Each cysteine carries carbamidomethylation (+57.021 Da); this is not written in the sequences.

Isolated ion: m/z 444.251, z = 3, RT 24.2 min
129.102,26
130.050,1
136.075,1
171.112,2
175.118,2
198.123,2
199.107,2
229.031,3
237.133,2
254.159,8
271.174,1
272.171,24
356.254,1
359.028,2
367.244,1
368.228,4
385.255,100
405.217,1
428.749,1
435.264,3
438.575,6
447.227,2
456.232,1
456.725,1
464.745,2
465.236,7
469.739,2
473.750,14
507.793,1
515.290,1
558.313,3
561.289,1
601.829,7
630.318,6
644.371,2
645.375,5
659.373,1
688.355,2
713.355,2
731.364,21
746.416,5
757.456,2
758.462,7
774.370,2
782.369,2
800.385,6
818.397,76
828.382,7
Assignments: 385.255 y3 +PRL; 688.355 y6 +TSD; 507.793 y9++ +GLR; 558.313 y10++ +T; 601.829 y11++ +S; 473.750 b9++; 271.174 y2-NH3; 367.244 y3-H2O; 368.228 y3-NH3; 198.123 b2-H2O; 199.107 b2-NH3; 464.745 b9-H2O++; 465.236 b9-NH3++; 438.575 parent-NH3+++
Rank 1: KSTGLRTSDPRL [probable, 90%]
Molecular formula: C55H99N19O19; Monoisotopic mass: 1329.7365 Da; Matched intensity: 40%; Bond coverage: 5 of 11; Protein match: Glutaminase kidney isoform, mitochondrial (GLS, O94925); Residues: 164-175; Organism: Homo sapiens; Measured neutral mass: 1329.731 Da; Stretches of unproven order: G4-R6, T7-D9, P10-L12

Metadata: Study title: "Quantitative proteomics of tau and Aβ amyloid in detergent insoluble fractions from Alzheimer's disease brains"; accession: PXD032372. The sample comes from Homo sapiens. The sample: material: frontal cortex; clinical group: Alzheimer's disease. The digest was prepared with Lys-N. The peptide ions were fragmented by HCD; the mass spectrometer was Orbitrap Eclipse.